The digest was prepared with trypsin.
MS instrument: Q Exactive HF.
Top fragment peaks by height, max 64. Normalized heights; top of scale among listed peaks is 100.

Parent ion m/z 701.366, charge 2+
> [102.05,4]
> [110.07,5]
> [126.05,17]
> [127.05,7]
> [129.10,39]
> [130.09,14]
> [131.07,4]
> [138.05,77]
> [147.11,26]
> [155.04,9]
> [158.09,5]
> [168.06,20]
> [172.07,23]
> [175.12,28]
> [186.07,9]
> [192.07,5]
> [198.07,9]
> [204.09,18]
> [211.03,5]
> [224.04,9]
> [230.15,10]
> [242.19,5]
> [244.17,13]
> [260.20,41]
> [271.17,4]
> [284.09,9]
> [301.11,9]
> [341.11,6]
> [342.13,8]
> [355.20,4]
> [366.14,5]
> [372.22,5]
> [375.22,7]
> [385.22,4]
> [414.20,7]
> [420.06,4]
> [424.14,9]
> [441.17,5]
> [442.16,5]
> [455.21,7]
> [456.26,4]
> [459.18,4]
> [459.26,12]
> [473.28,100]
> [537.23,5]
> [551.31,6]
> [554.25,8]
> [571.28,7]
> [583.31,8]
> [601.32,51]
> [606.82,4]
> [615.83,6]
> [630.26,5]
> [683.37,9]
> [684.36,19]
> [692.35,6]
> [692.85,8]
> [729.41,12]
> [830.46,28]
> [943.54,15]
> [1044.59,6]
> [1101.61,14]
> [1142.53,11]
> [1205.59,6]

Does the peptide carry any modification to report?
No, nothing to report.

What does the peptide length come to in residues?
Residues: 13.

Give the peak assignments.
y_1 147.11, y_2 260.20, y_3 375.22, y_5 601.32, y_6 729.41, y_7 830.46, y_8 943.54, y_9 1044.59, y_10 1101.61, y_10++ 551.31, y_11++ 615.83, b_2 172.07, b_3 301.11, b_5 459.18, b_11 1142.53, y_1-H2O 129.10, y_1-NH3 130.09, y_2-H2O 242.19, y_5-H2O 583.31, y_11-H2O++ 606.82, b_2-NH3 155.04, b_3-NH3 284.09, b_4-NH3 341.11, b_5-H2O 441.17, b_5-NH3 442.16, prec-NH3++ 692.85, PED internal 342.13, KPE internal 355.20, PEDL internal 455.21, E immonium 102.05

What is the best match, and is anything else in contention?
GNEGTITKPEDLK
Reliability: 99%

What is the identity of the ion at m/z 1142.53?
m/z 1142.53 is b_11: the first 11 residues (GNEGTITKPED), charge 1+.